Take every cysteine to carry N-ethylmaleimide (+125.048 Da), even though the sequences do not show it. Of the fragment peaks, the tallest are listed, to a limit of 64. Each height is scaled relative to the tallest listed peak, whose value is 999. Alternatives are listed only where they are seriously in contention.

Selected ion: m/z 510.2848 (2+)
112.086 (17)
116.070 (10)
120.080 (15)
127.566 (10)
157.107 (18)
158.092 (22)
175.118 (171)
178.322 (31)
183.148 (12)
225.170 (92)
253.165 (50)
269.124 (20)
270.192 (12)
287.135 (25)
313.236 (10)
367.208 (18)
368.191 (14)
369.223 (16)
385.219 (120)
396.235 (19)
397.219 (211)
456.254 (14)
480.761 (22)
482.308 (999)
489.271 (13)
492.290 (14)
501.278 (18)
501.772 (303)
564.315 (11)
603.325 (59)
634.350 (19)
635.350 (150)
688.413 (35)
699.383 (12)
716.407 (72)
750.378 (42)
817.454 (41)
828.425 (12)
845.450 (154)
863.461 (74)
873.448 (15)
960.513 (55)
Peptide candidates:
* RLDAFIER	99%
Formula: C45H74N14O13
Error: -0.9 ppm
Matched intensity: 49%
Backbone bonds with an ion: 7 of 7
Assigned peaks: imm R-NH3 (112.086), imm F (120.080), y1-H2O (157.107), y1-NH3 (158.092), y1 (175.118), b2-NH3 (253.165), b2 (270.192), y2-NH3 (287.135), b3-H2O (367.208), b3-NH3 (368.191), b3 (385.219), b4 (456.254), precursor-H2O++ (501.278), precursor-NH3++ (501.772), y4 (564.315), b5 (603.325), y5 (635.350), a6 (688.413), b6-NH3 (699.383), b6 (716.407), y6 (750.378), a7 (817.454), b7-NH3 (828.425), b7 (845.450), y7 (863.461)

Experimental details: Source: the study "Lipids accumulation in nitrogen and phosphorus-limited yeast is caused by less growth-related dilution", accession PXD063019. Species listed for the study: Yarrowia lipolytica and Rhodotorula toruloides. Sample conditions: strain: IFO0880; material: cells; method: label-free data-dependent acquisition, Orbitrap Fusion Lumos. The peptides come from proteins digested with trypsin. Fragmentation method: HCD.